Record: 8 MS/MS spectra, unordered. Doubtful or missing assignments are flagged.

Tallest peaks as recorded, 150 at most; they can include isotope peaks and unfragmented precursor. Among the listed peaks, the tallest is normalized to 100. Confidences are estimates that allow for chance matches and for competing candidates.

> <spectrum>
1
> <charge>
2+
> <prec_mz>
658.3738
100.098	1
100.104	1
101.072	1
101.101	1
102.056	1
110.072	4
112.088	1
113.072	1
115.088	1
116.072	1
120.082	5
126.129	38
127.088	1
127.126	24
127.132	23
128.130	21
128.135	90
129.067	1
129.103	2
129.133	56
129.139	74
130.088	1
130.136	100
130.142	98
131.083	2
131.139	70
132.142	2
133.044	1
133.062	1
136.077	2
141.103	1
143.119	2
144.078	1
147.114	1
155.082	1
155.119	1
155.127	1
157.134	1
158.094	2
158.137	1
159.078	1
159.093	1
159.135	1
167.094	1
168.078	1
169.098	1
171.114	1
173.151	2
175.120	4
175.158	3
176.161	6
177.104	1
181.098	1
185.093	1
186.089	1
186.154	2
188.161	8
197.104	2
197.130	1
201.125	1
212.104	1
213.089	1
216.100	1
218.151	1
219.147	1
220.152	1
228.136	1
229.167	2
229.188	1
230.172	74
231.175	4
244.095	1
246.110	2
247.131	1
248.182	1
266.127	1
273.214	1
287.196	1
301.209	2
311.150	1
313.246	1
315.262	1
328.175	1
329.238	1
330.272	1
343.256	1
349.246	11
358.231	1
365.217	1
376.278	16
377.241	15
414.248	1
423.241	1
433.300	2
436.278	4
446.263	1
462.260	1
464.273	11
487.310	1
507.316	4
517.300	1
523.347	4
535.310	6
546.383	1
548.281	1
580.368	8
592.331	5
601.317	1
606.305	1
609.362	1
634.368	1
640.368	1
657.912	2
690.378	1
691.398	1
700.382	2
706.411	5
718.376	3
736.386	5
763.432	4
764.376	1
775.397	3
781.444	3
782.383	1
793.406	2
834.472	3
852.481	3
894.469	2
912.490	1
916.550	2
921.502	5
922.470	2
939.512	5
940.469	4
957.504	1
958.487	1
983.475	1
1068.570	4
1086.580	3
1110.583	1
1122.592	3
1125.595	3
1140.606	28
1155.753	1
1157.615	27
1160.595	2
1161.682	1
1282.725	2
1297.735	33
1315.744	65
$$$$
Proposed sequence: unknown

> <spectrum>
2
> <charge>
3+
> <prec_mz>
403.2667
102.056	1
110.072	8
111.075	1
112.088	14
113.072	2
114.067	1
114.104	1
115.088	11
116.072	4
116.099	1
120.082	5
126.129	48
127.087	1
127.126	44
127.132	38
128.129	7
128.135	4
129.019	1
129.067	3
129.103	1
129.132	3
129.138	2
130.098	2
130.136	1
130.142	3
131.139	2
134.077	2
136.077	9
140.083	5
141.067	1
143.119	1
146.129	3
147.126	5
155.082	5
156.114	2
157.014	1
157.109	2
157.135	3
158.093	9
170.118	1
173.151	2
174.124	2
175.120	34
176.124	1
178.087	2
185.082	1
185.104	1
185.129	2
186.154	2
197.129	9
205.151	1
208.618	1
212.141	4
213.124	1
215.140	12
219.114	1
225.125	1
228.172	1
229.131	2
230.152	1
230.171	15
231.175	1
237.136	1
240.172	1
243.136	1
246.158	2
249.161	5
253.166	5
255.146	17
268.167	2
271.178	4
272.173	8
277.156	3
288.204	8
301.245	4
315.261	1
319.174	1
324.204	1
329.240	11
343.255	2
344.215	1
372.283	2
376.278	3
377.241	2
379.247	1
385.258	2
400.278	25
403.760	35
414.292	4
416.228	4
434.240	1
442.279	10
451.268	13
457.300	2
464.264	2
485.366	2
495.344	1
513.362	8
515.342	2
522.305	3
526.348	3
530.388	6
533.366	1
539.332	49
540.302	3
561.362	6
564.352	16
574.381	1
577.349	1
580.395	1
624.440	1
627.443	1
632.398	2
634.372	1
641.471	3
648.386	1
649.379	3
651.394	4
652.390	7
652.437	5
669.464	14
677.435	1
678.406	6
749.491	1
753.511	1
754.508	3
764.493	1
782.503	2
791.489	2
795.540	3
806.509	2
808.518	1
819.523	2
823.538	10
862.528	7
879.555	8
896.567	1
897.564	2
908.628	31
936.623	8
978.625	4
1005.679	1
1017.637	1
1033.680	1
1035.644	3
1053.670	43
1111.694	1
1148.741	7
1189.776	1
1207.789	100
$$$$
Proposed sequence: [+229.1629]-VALRPGLPR (confidence 99%)
Matched intensity: 62% | Protein match: Anthranilate synthase component 1 (trpE, Q0K6I3) | Residues: 109-117
Ion assignments: 175.12 y1, 272.17 y2, 385.26 y3, 442.28 y4, 539.33 y5, 808.52 y7, 879.56 y8, 329.24 b1, 400.28 b2, 513.36 b3, 669.46 b4, 823.54 b6, 936.62 b7, 1033.68 b8, 157.11 y1-H2O, 158.09 y1-NH3, 255.15 y2-NH3, 522.31 y5-NH3, 678.41 y6-NH3, 791.49 y7-NH3, 862.53 y8-NH3, 652.44 b4-NH3, 749.49 b5-NH3, 806.51 b6-NH3, 301.25 a1, 372.28 a2, 485.37 a3, 641.47 a4, 795.54 a6, 908.63 a7, 1005.68 a8, 1207.79 p, 268.17 internal PGL, 112.09 R-NH3 immonium, 230.17 intact tag, 126.13 reporter ion, 127.13 reporter ion, 127.13 reporter ion, 128.13 reporter ion, 128.14 reporter ion, 129.13 reporter ion, 129.14 reporter ion, 130.14 reporter ion, 130.14 reporter ion, 131.14 reporter ion, 176.12 y1 isotope, 231.18 intact tag isotope

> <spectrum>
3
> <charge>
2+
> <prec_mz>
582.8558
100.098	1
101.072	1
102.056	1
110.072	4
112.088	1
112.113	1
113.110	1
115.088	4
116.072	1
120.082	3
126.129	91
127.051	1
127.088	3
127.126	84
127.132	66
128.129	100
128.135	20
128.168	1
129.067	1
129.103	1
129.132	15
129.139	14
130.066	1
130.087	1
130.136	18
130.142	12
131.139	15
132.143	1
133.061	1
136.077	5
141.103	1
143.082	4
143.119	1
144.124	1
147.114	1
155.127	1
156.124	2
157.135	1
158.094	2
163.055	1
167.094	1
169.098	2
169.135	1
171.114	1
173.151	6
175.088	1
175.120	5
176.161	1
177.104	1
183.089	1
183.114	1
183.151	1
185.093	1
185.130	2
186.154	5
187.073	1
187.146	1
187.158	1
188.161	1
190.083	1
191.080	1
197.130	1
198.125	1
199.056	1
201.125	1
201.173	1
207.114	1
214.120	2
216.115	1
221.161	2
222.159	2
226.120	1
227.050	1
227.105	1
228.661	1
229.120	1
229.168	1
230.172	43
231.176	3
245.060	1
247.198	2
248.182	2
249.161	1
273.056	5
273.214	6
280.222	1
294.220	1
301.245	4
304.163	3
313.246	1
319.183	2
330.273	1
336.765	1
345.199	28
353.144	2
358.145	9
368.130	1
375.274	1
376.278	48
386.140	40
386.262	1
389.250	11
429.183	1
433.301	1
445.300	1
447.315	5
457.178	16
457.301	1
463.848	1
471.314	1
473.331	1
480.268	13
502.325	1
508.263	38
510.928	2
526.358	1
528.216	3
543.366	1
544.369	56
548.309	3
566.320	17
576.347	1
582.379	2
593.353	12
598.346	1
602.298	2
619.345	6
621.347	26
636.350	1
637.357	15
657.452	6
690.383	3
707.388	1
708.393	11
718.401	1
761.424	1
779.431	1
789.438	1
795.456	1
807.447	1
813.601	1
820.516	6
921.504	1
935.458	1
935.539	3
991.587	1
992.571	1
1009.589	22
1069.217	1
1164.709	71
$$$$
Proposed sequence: [+42.0106]-RTAHLPAK[+229.1629] (confidence 25%)
Ion assignments: 376.28 y1, 447.32 y2, 544.37 y3, 657.45 y4, 508.26 b4, 621.35 b5, 718.40 b6, 789.44 b7, 526.36 y3-H2O, 389.25 y5-NH3++, 480.27 a4, 593.35 a5, 1164.71 p, 110.07 H immonium, 112.09 R-NH3 immonium, 230.17 intact tag, 126.13 reporter ion, 127.13 reporter ion, 127.13 reporter ion, 128.13 reporter ion, 128.14 reporter ion, 129.13 reporter ion, 129.14 reporter ion, 130.14 reporter ion, 130.14 reporter ion, 131.14 reporter ion, 132.14 reporter ion isotope, 231.18 intact tag isotope

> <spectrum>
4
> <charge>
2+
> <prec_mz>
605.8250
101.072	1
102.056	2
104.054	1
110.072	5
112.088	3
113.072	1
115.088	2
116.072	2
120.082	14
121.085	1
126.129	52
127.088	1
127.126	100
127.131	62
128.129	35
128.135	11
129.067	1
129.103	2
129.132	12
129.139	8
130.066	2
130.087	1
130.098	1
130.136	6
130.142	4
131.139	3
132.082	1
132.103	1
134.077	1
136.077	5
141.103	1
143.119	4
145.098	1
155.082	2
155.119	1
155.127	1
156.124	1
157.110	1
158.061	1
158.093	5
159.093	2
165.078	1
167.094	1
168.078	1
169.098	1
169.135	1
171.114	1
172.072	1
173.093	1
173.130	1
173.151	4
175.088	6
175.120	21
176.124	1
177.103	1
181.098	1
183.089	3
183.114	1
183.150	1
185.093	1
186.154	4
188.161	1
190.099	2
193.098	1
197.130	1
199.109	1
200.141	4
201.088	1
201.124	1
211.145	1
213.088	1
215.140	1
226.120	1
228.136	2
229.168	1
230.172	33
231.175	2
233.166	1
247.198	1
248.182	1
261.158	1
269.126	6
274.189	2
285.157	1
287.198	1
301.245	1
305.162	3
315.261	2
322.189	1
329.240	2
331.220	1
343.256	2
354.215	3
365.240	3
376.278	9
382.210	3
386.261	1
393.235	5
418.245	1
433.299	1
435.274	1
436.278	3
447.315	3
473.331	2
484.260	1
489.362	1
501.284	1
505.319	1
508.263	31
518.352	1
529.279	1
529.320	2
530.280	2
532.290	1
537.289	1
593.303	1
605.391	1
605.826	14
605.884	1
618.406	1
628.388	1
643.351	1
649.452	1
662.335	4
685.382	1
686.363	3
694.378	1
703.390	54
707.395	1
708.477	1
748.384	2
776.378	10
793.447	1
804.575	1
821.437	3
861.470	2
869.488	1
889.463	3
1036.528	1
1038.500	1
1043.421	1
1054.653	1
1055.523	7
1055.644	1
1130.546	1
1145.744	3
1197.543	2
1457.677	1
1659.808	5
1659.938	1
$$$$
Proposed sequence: [+229.1629]-YDPGNLFR (confidence 85%)
Matched intensity: 78% | Protein match: FAD-binding oxidoreductase (H16_A0996, Q0KCY2) | Residues: 446-453
Ion assignments: 175.12 y1, 322.19 y2, 435.27 y3, 703.39 y6, 393.24 b1, 508.26 b2, 662.34 b4, 776.38 b5, 889.46 b6, 1036.53 b7, 157.11 y1-H2O, 158.09 y1-NH3, 305.16 y2-NH3, 418.25 y3-NH3, 532.29 y4-NH3, 686.36 y6-NH3, 365.24 a1, 748.38 a5, 861.47 a6, 605.83 p++, 127.09 internal PG-CO, 155.08 internal PG, 172.07 internal GN, 185.09 internal DP-CO, 200.14 internal NL-CO, 213.09 internal DP, 228.14 internal NL, 233.17 internal LF-CO, 261.16 internal LF, 269.13 internal PGN, 285.16 internal GNL, 382.21 internal PGNL, 529.28 internal PGNLF, 112.09 R-NH3 immonium, 120.08 F immonium, 136.08 Y immonium, 230.17 intact tag, 126.13 reporter ion, 127.13 reporter ion, 127.13 reporter ion, 128.13 reporter ion, 128.14 reporter ion, 129.13 reporter ion, 129.14 reporter ion, 130.14 reporter ion, 130.14 reporter ion, 131.14 reporter ion, 121.09 F immonium isotope, 176.12 y1 isotope, 231.18 intact tag isotope

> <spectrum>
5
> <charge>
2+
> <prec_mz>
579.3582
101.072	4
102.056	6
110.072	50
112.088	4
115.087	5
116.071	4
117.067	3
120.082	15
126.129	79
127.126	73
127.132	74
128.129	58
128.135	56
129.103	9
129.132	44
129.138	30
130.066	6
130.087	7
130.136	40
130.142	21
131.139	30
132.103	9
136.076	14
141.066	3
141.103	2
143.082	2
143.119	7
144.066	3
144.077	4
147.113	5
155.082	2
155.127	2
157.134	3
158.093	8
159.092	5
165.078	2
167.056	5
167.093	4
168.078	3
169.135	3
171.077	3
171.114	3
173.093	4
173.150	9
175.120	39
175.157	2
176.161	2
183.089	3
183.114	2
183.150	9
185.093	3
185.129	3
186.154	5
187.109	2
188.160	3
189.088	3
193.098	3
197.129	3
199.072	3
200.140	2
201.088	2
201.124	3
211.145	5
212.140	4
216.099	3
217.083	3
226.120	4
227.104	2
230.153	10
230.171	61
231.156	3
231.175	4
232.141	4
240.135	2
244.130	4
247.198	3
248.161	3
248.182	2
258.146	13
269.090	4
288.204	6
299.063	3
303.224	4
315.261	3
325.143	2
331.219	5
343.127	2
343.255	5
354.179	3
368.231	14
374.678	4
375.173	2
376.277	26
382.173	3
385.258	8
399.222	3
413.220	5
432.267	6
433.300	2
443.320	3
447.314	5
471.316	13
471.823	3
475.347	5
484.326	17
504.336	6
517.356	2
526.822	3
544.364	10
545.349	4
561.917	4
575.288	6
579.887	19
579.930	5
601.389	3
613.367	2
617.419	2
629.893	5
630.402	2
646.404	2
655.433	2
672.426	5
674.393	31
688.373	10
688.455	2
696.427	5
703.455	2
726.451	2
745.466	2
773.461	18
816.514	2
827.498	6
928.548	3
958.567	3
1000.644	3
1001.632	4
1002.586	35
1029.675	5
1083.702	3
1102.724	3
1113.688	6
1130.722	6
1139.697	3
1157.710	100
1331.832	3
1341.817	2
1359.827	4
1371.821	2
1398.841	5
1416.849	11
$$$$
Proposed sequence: [+229.1629]-TTIEVPIR (confidence 90%)
Matched intensity: 58% | Protein match: Carboxymuconolactone decarboxylase family protein (H16_B1405, Q0K1D0) | Residues: 28-35
Ion assignments: 175.12 y1, 288.20 y2, 385.26 y3, 484.33 y4, 613.37 y5, 726.45 y6, 827.50 y7, 331.22 b1, 432.27 b2, 545.35 b3, 674.39 b4, 773.46 b5, 158.09 y1-NH3, 368.23 y3-NH3, 303.22 a1, 517.36 a3, 646.40 a4, 745.47 a5, 1157.71 p, 102.06 E immonium, 112.09 R-NH3 immonium, 230.17 intact tag, 126.13 reporter ion, 127.13 reporter ion, 127.13 reporter ion, 128.13 reporter ion, 128.14 reporter ion, 129.13 reporter ion, 129.14 reporter ion, 130.14 reporter ion, 130.14 reporter ion, 131.14 reporter ion, 231.18 intact tag isotope

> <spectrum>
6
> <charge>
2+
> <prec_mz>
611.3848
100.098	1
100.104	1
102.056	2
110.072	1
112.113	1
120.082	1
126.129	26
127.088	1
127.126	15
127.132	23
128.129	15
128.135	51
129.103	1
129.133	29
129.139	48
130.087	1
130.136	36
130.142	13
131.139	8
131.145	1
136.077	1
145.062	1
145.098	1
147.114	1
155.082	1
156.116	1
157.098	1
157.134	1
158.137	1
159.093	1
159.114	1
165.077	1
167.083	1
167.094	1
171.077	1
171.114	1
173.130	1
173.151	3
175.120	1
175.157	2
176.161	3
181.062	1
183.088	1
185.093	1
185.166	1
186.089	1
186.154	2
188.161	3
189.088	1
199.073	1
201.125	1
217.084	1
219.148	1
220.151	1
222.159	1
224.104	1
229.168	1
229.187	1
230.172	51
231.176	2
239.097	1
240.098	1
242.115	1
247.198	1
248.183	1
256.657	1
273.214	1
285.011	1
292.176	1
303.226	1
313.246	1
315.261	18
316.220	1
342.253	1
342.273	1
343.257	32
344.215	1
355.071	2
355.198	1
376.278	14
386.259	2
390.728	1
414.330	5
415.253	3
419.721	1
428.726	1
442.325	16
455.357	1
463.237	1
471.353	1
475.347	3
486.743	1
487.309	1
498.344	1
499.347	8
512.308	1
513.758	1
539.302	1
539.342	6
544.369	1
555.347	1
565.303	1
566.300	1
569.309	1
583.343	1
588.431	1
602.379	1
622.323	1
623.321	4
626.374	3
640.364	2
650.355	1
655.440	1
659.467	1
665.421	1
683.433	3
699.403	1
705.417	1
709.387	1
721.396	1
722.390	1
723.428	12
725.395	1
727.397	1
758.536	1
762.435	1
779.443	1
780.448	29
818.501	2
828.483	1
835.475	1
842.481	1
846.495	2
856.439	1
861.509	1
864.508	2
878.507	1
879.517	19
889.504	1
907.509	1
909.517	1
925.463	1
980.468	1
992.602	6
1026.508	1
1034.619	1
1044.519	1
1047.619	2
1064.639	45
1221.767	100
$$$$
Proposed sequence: [+229.1629]-LVGPSYK[+229.1629] (confidence 95%)
Matched intensity: 82% | Protein match: C-type cytochrome (H16_A3570, Q0K5U3) | Residues: 44-50
Ion assignments: 376.28 y1, 539.34 y2, 626.37 y3, 723.43 y4, 780.45 y5, 390.73 y5++, 879.52 y6, 343.26 b1, 442.33 b2, 499.35 b3, 683.43 b5, 846.50 b6, 705.42 y4-H2O, 762.44 y5-H2O, 861.51 y6-H2O, 665.42 b5-H2O, 828.48 b6-H2O, 315.26 a1, 414.33 a2, 471.35 a3, 655.44 a5, 818.50 a6, 602.38 p-H2O++, 1221.77 p, 127.09 internal GP-CO, 129.10 internal VG-CO, 155.08 internal GP, 157.10 internal VG, 167.08 internal PS-H2O, 185.09 internal PS, 224.10 internal GPS-H2O, 242.12 internal GPS, 136.08 Y immonium, 230.17 intact tag, 126.13 reporter ion, 127.13 reporter ion, 127.13 reporter ion, 128.13 reporter ion, 128.14 reporter ion, 129.13 reporter ion, 129.14 reporter ion, 130.14 reporter ion, 130.14 reporter ion, 131.14 reporter ion, 131.15 reporter ion, 231.18 intact tag isotope

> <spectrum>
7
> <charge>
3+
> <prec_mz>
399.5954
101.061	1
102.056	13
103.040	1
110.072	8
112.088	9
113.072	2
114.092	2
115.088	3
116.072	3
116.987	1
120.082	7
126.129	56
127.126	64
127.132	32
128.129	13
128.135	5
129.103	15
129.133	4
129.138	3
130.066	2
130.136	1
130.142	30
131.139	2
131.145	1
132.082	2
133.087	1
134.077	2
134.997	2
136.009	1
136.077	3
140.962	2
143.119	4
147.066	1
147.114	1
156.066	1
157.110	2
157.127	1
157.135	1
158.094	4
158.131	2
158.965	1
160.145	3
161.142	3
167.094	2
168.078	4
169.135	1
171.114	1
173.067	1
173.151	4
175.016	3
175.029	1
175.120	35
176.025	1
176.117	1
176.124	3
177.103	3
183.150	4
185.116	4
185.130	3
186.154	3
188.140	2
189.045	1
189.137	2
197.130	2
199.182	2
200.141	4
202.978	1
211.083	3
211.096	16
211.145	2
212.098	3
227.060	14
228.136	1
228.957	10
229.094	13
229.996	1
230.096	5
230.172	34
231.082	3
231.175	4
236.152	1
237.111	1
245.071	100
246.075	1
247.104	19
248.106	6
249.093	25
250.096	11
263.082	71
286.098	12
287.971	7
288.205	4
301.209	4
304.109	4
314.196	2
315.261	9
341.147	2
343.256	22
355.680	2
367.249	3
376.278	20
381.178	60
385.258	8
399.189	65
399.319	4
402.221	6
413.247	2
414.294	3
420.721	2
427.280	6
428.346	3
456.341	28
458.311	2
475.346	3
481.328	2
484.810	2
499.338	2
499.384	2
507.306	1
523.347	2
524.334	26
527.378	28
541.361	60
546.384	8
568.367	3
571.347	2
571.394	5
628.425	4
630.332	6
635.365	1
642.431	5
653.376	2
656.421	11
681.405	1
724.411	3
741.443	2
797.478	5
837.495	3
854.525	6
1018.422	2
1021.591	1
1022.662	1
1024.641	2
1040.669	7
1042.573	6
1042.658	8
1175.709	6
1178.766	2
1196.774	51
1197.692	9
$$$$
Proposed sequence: [+229.1629]-LLAEPLRR (confidence 85%)
Matched intensity: 45% | Protein match: DNA primase (dnaG, Q0K866) | Residues: 560-567
Ion assignments: 175.12 y1, 541.36 y4, 741.44 y6, 854.53 y7, 343.26 b1, 456.34 b2, 527.38 b3, 656.42 b4, 1022.66 b7, 157.11 y1-H2O, 158.09 y1-NH3, 314.20 y2-NH3, 427.28 y3-NH3, 523.35 y4-H2O, 524.33 y4-NH3, 653.38 y5-NH3, 724.41 y6-NH3, 837.50 y7-NH3, 315.26 a1, 428.35 a2, 499.38 a3, 628.43 a4, 1196.77 p, 367.25 internal PLR, 102.06 E immonium, 112.09 R-NH3 immonium, 230.17 intact tag, 126.13 reporter ion, 127.13 reporter ion, 127.13 reporter ion, 128.13 reporter ion, 128.14 reporter ion, 129.13 reporter ion, 129.14 reporter ion, 130.14 reporter ion, 130.14 reporter ion, 131.14 reporter ion, 131.15 reporter ion, 176.12 y1 isotope, 231.18 intact tag isotope

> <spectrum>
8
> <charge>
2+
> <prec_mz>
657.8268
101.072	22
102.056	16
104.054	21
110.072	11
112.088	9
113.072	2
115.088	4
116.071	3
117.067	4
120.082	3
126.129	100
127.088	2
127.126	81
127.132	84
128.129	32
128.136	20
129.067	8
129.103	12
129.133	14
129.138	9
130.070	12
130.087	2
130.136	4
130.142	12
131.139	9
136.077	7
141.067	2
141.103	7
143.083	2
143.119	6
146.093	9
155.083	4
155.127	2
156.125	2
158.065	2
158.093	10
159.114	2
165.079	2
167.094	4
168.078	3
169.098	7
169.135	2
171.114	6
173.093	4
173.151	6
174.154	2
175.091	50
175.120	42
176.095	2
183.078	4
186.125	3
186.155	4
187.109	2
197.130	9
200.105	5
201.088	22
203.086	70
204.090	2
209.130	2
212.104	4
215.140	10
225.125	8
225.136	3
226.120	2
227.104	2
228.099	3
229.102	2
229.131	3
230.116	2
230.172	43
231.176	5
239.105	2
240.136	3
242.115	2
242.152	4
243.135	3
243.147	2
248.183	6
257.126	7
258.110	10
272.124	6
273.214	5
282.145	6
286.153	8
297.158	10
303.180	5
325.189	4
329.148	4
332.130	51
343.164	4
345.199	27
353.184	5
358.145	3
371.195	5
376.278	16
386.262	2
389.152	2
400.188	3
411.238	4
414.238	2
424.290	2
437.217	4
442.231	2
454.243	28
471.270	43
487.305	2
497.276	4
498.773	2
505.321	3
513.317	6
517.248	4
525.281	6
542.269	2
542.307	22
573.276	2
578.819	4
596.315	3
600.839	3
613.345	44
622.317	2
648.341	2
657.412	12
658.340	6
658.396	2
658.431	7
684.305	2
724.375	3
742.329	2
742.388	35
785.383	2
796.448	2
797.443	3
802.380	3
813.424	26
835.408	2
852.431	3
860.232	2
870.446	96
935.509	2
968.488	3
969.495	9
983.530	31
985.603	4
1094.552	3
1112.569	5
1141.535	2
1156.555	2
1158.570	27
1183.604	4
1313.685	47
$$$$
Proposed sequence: unassigned

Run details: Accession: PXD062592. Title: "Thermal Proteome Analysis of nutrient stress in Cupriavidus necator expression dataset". Organism(s): Cupriavidus necator H16. For digestion, trypsin was used. For these measurements the instrument was Q Exactive. Note that fragments of known charge are reported as if singly charged.